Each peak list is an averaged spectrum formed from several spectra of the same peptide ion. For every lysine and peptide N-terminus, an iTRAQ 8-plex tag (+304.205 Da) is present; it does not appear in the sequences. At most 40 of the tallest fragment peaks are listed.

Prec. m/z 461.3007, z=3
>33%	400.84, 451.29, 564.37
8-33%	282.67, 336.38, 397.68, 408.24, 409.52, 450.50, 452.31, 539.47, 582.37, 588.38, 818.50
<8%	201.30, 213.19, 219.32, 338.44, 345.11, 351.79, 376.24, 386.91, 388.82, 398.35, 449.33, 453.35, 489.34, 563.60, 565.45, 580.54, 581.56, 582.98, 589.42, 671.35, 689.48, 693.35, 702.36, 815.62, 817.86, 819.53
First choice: ALVTELK [secure]
Molecular formula: C49[13C]14H112N14[15N]2O17 | Monoisotopic mass: 1380.8802 Da | Species: Arabidopsis thaliana | Order not shown by the fragments: none
Assignments:
451.29: y1
564.37: y2
282.67: y2(2+)
693.35: y3
397.68: y4(2+)
376.24: b1
489.34: b2
588.38: b3
689.48: b4
818.50: b5
409.52: b5(2+)
336.38: b4-18(2+)
400.84: b5-18(2+)
452.31: y1 isotope
565.45: y2 isotope
589.42: b3 isotope
819.53: b5 isotope

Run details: The sample was sourced from Arabidopsis thaliana. Ions fragmented via CID. Fragment tolerance: 0.5 m/z.